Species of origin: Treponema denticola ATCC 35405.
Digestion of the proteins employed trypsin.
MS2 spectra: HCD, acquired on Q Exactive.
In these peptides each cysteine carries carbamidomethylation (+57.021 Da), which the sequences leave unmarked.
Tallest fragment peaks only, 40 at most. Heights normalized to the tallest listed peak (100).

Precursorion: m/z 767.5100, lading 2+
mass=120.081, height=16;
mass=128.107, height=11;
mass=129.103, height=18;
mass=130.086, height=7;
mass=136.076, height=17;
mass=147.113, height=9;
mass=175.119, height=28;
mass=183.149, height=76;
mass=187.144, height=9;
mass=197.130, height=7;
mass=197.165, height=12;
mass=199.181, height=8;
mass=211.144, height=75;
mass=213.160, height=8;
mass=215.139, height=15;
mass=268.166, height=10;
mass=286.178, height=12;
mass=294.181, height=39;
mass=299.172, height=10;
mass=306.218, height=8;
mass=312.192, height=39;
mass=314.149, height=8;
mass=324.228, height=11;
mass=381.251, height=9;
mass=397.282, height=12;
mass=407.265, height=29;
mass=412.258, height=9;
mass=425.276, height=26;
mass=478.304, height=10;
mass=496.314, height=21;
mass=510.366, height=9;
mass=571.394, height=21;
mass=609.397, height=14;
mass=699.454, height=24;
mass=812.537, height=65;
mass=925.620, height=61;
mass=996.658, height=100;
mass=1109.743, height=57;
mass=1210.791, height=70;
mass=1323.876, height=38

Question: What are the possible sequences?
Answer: LPLTLAIIQGLLIR
Certainty: confident

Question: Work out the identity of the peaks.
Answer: y9 (996.658), a2 (183.149), b2 (211.144), y11 (1210.791), y7 (812.537), y8 (925.620), y10 (1109.743), internal-PLT (312.192), internal-PLT-H2O (294.181), y12 (1323.876), b4-H2O (407.265), y1 (175.119), b4 (425.276), y6 (699.454), y5 (571.394), internal-PLTLA (496.314), internal-LT (215.139), b6 (609.397), a4 (397.282), internal-TLA (286.178), b3 (324.228), internal-IQG (299.172), internal-TLA-H2O (268.166), internal-LT-CO (187.144), internal-IIQG (412.258), b3-H2O (306.218), internal-LT-H2O (197.130)

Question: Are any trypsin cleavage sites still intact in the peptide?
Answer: Missed sites: 0.